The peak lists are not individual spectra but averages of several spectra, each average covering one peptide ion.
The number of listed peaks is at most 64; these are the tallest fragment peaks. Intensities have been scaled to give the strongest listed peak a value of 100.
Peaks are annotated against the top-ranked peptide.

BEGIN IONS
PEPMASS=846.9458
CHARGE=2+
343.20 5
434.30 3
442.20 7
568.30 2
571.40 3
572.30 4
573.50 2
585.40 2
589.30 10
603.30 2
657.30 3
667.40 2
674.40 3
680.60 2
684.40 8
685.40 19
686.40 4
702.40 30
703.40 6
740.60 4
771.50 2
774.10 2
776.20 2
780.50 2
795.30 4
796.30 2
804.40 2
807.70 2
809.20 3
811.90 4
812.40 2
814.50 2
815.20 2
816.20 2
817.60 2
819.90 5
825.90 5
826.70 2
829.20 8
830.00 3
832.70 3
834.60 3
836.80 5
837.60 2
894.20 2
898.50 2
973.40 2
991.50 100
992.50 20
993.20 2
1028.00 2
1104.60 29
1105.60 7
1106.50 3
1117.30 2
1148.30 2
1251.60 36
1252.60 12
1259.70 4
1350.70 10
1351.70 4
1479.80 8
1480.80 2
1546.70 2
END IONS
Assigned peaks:
mz,ion
343.20,b_3
434.30,y_4
442.20,b_4
571.40,b_5-H2O
572.30,b_5-NH3
589.30,b_5
674.40,a_6
684.40,b_6-H2O
685.40,b_6-NH3
686.40,b_6-NH3 13C
702.40,b_6
703.40,b_6 13C
740.60,y_13++
771.50,a_7
795.30,y_7
796.30,y_7 13C
898.50,b_8
991.50,y_9
992.50,y_9 13C
1104.60,y_10
1105.60,y_10 13C
1251.60,y_11
1252.60,y_11 13C
1259.70,b_11
1350.70,y_12
1351.70,y_12 13C
1479.80,y_13
1480.80,y_13 13C
1546.70,b_14
Peptide call: NVEVFLPVDFVTADK 99%
Modifications: none
Elemental formula: C79H121N17O24
Explained intensity: 79%
Backbone bonds with an ion: 8 of 14
Order not shown by the fragments: N1-V2, P7-V8, D9-V11, T12-D14

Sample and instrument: Sample from Schizosaccharomyces pombe. Fragmentation type: CID. Fragment m/z values are accurate only to about 0.5.